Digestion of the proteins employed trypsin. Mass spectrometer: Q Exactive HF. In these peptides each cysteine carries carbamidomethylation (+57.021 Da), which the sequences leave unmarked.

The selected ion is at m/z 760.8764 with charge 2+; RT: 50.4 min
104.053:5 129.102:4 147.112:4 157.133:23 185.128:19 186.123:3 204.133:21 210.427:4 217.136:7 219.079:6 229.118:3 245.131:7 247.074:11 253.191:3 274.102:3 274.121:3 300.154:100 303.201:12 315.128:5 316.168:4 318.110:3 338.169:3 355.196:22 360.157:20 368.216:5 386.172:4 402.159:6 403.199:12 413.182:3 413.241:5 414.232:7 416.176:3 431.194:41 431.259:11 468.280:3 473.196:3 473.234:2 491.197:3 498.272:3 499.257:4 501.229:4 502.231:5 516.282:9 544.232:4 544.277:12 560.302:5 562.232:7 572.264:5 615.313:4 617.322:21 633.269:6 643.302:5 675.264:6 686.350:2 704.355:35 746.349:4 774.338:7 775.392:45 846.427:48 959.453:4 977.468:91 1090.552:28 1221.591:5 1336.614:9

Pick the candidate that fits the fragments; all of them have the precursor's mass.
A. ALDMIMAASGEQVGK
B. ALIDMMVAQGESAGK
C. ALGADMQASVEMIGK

A
b and y ions matched to peaks: 18 for A, 8 for B and 4 for C.

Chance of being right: 0.99
Fragment ions: 300.15 [b3] | 977.47 [y10] | 846.43 [y9] | 775.39 [y8] | 431.19 [b4] | 704.36 [y7] | 1090.55 [y11] | 157.13 [a2] | 204.13 [y2] | 617.32 [y6] | 360.16 [int LDM] | 185.13 [b2] | 403.20 [a4] | 303.20 [y3] | 544.28 [b5] | 247.07 [int DM] | 431.26 [y4] | 1336.61 [y13] | 516.28 [a5] | 217.14 [int MI-CO] | 245.13 [int MI] | 414.23 [y4-NH3] | 402.16 [int SGEQ] | 219.08 [int DM-CO] | 104.05 [imm. M] | 1221.59 [y12] | 315.13 [int GEQ] | 560.30 [y5] | 129.10 [y1-H2O] | 147.11 [y1] | 316.17 [int IMA] | 746.35 [b7] | 959.45 [y10-H2O] | 186.12 [y2-H2O] | 491.20 [int DMIM] | 274.12 [int MAA] | 413.18 [b4-H2O] | 274.10 [int SGE] | 229.12 [int LD] | 686.35 [y7-H2O]